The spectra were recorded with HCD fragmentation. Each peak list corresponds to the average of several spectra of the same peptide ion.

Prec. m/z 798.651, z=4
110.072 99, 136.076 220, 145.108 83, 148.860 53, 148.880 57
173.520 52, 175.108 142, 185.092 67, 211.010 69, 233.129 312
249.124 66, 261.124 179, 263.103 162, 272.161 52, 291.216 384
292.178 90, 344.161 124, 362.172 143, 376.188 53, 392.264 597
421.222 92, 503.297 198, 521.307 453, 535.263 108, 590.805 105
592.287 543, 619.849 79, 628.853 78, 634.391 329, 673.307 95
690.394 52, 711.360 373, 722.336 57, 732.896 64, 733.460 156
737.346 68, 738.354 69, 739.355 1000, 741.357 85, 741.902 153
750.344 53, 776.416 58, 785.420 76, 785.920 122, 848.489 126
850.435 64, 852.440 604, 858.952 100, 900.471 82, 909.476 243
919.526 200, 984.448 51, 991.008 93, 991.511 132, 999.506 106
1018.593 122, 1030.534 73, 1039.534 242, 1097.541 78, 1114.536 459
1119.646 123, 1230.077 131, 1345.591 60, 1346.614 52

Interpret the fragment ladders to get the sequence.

Precursor record: m/z 798.651 | charge 4+ | neutral mass 3190.575 Da.

From the C-terminus, the y series, with water plus one proton (19.018) as its origin:
y1 291.216: +272.198 = K(+144.10)
y2 392.264: +101.048 = T
y3 521.307: +129.043 = E
y4 634.391: +113.084 = L/I
y5 733.460: +99.069 = V
y6 848.489: +115.029 = D
y7 919.526: +71.037 = A
y8 1018.593: +99.067 = V
y9 1119.646: +101.053 = T
MH+ minus the last y ion: 2071.94 = a stretch of undetermined residues

b fragments, read from the N-terminus, starting with one proton (1.007):
b1 292.178: +291.171 = F with the terminal +144.10
b2 421.222: +129.044 = E
b3 535.263: +114.041 = N
b4 592.287: +57.024 = G
b5 739.355: +147.068 = F
b6 852.440: +113.085 = L/I
b7 999.506: +147.066 = F
b8 1114.536: +115.030 = D

From b 1114.536, y 1119.646 and the neutral mass: 958.41 = a stretch of undetermined residues

Result: [iTRAQ4plex]-FENGFLFD[958.41]TVADVLETK[iTRAQ4plex], incomplete where a mass is shown. Read L as L or I.

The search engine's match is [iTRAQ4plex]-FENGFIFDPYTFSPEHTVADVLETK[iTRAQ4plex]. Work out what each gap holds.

- PYTFSPEH: calculated 958.418, observed 958.41
Whole peptide: calculated 3190.574 Da, measured 3190.575.

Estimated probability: 99%
Ions assigned:
110.072: immonium H
136.076: immonium Y
145.108: cleaved tag
185.092: int(SP)
233.129: int(PY-CO)
249.124: int(TF)
261.124: int(PY)
263.103: int(FD)
272.161: int(TVA)
291.216: y1
292.178: b1
344.161: int(PYT-H2O)
362.172: int(PYT)
376.188: int(IFD)
392.264: y2
421.222: b2
503.297: y3-H2O
521.307: y3
535.263: b3
592.287: b4
619.849: y10-H2O++
628.853: y10++
634.391: y4
711.360: a5
722.336: b5-NH3
732.896: y12-H2O++
733.460: y5
739.355: b5
741.902: y12++
776.416: y13-H2O++
785.420: y13++
785.920: y13++ M+1
848.489: y6
850.435: y14-NH3++
852.440: b6
858.952: y14++
900.471: y15-H2O++
909.476: y15++
919.526: y7
991.008: y16++
991.511: y16++ M+1
999.506: b7
1018.593: y8
1030.534: y17-H2O++
1039.534: y17++
1114.536: b8
1119.646: y9
1230.077: b20++